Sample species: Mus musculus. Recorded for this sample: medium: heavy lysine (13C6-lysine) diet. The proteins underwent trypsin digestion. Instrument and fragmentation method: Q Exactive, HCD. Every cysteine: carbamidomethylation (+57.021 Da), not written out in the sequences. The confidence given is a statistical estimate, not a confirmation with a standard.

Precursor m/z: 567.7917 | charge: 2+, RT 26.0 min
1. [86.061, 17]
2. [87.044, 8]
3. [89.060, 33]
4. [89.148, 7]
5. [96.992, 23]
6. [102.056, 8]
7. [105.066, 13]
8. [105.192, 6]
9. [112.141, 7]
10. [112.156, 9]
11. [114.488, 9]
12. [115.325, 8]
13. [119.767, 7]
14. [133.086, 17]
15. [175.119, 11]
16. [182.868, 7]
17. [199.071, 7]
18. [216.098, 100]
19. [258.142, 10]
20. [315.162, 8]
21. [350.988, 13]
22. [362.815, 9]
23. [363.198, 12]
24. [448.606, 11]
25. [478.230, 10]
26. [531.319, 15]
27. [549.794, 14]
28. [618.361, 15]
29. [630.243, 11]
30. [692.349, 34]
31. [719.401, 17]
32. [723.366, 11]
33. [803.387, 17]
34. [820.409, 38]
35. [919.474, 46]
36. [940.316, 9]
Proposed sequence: SQVQTIDTSR
Estimated confidence: 99%
PTMs: none; Molecular formula: C45H79N15O19; Calculated mass: 1133.5677 Da; Mass error: +1.0 ppm; Explained intensity: 47%; Backbone bonds with an ion: 6 of 9; Measured neutral mass: 1133.569 Da; Order not fixed by the main ion series: S1-Q2, T5-I6, T8-S9
Interpreted peaks:
216.10  b2+
919.47  y8+
820.41  y7+
692.35  y6+
803.39  y7-NH3+
363.20  y3+
175.12  y1+
478.23  y4+
315.16  b3+
199.07  b2-NH3+